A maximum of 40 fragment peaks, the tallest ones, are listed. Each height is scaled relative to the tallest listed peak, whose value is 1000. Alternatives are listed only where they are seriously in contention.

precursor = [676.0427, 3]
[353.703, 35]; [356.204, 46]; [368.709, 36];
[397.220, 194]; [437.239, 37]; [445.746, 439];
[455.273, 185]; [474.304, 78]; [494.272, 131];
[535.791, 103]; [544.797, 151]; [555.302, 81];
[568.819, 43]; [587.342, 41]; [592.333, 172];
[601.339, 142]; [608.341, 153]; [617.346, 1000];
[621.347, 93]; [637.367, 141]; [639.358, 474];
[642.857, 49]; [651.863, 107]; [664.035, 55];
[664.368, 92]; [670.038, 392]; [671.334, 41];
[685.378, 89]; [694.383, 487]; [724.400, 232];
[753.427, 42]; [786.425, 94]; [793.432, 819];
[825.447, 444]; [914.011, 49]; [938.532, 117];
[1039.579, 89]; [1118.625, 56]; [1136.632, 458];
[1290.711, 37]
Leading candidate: AQRVPSPGPPTLTSYSVLR, probability 99%
Modifications: none; Formula: C90H148N26O27; Calculated monoisotopic mass: 2025.1007 Da; Precursor error: +2.7 ppm; Explained intensity: 94%; Precursor neutral mass: 2025.106 Da; Order taken from the database: A1-Q2, P5-S6, S16-R19
Ions assigned: 356.20 is b3, 368.71 is b7++, 397.22 is b8++, 445.75 is b9++, 455.27 is b4, 474.30 is y4, 494.27 is b10++, 535.79 is b11-H2O++, 544.80 is b11++, 568.82 is y10++, 592.33 is b12-H2O++, 601.34 is b12++, 608.34 is y11-H2O++, 617.35 is y11++, 621.35 is b6-H2O, 637.37 is y5, 639.36 is b6, 642.86 is b13-H2O++, 651.86 is b13++, 670.04 is p-H2O+++, 685.38 is y13-H2O++, 694.38 is y13++, 724.40 is y6, 786.43 is y15++, 793.43 is b8, 825.45 is y7, 914.01 is y17++, 938.53 is y8, 1039.58 is y9, 1118.63 is y10-H2O, 1136.63 is y10, 1290.71 is y12

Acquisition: Sample details: run type: standard. Spectra were acquired by HCD fragmentation. Origin: chemical peptide synthesis.